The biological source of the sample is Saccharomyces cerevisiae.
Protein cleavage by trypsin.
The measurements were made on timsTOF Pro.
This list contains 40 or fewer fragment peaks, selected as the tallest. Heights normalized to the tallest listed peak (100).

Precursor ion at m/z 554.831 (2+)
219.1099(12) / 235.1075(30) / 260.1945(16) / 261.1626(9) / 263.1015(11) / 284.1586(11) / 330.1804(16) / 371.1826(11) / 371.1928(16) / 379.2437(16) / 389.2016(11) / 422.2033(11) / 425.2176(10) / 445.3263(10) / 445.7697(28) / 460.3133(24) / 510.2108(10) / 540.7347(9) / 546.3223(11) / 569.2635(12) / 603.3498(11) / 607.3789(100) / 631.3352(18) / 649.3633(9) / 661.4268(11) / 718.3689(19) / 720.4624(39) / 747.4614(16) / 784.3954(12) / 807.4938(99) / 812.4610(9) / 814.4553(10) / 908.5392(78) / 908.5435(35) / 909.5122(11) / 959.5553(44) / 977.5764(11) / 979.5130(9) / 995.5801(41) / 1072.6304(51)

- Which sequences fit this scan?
  LSTSIFSLLK
Confidence in the match: 99%
Next best: none

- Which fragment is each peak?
  607.3789 [y5], 807.4938 [y7], 995.5801 [y9], 720.4624 [y6], 908.5435 [y8], 235.1075 [internal FS], 445.7697 [y8-H2O++], 460.3133 [y4], 718.3689 [b7-H2O], 631.3352 [b6-H2O], 371.1928 [b4-H2O], 260.1945 [y2], 284.1586 [b3-H2O], 389.2016 [b4], 546.3223 [parent-NH3++], 977.5764 [y9-H2O]

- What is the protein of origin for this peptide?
  Vacuolar import and degradation protein 22 (VID22, Q05934), residues 624 to 633.

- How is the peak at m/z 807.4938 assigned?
  You are looking at y7 at m/z 807.4938, which corresponds to the last 7 residues (SIFSLLK), charge 1+.